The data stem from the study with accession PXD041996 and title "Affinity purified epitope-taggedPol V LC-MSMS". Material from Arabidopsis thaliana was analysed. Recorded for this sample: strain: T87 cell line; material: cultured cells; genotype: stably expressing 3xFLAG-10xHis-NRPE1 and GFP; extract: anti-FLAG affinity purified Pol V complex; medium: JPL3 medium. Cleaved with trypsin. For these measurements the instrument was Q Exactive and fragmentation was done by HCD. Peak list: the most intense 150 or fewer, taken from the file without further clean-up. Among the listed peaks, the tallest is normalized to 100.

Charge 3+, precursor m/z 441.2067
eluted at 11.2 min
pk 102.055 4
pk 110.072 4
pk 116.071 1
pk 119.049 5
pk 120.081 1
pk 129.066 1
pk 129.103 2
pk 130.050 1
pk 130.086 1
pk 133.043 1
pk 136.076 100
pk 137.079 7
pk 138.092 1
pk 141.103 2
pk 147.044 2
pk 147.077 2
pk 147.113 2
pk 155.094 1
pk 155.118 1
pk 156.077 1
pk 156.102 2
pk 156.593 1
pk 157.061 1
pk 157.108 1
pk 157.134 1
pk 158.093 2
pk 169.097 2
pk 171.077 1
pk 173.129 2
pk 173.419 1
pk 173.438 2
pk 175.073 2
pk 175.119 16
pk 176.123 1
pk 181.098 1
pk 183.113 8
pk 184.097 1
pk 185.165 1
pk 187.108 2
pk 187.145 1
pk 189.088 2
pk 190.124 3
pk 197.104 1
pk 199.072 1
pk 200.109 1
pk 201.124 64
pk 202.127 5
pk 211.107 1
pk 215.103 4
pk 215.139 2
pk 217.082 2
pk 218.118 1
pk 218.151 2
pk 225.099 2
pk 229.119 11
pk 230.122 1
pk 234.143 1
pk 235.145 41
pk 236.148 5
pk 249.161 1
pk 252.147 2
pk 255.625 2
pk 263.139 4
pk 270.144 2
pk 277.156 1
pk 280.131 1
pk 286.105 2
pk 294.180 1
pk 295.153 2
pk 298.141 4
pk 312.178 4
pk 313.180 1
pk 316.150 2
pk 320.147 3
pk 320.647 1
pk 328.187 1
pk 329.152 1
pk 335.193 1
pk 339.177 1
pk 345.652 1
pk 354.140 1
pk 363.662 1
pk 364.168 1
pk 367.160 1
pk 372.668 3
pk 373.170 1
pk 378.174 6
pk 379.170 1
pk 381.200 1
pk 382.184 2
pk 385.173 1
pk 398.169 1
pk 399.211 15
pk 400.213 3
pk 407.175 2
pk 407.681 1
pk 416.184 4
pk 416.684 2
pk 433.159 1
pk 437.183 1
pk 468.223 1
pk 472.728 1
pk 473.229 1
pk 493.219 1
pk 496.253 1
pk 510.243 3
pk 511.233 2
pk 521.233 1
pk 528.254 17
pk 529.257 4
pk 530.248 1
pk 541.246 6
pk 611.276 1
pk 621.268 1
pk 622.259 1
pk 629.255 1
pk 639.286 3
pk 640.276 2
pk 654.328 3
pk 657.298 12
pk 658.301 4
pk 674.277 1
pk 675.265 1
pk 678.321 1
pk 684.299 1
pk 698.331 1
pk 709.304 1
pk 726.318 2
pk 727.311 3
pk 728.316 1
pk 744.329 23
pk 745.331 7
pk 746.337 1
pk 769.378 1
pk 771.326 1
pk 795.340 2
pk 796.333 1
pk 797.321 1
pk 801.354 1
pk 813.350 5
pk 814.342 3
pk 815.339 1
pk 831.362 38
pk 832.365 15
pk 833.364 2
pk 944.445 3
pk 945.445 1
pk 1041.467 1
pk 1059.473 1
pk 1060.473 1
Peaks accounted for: immonium Y (136.076); internal LS (201.124); a2 (235.145); y7 (831.362); y6 (744.329); y4 (528.254); y1 (175.119); y3 (399.211); y7 M+1 (832.365); y5 (657.298); internal DL (229.119); internal LS-H2O (183.113); immonium Y M+1 (137.079); y6 M+1 (745.331); a2 M+1 (236.148); y7-H2O (813.350); internal LS M+1 (202.127); y7^2 (416.184); immonium E (102.055); internal VD (215.103); y2 (312.178); y4 M+1 (529.257); b2 (263.139); y5 M+1 (658.301); internal DLS-H2O (298.141); immonium H (110.072); y5-H2O (639.286); y7-NH3 (814.342); y5-H2O^2 (320.147); y8 (944.445); y4-H2O (510.243); y6^2 (372.668); y3 M+1 (400.213); internal LS-CO (173.129); internal SS-CO (147.077); y6-H2O (726.318); internal VD-CO (187.108); y3-NH3 (382.184); internal SH (225.099); y7 M+2 (833.364); y1-NH3 (158.093); y2-NH3 (295.153); internal SE-CO (189.088); y7^2 M+1 (416.684); internal DLS (316.150); y4-H2O^2 (255.625); y5-NH3 (640.276); y7-H2O^2 (407.175); internal SE (217.082); internal SS (175.073); internal SS-H2O (157.061); y9 (1059.473); y9 M+1 (1060.473); y6^2 M+1 (373.170); y8 M+1 (945.445); internal SE-H2O (199.072); y6-H2O^2 (363.662); y8^2 (472.728); y7-NH3 M+1 (815.339); y3-H2O (381.200); internal DL M+1 (230.122); y2^2 (156.593); y1-H2O (157.108); y1 M+1 (176.123); y5-H2O^2 M+1 (320.647); y3^2 (200.109); internal VDL (328.187); y5^2 (329.152); y6 M+2 (746.337); y9-H2O^2 (521.233); y7-H2O^2 M+1 (407.681); y8^2 M+1 (473.229); internal SSEE (433.159); y2 M+1 (313.180); y9-H2O (1041.467); internal SH-CO (197.104); internal ESH (354.140)
Match: YVDLSSEESHR
Probability: 0.99
Also possible: none close
Molecular formula: C55H84N16O22
Mass error: +2.8 ppm
Share of listed intensity explained: 85%
Residues whose order the peaks leave open: Y1-V2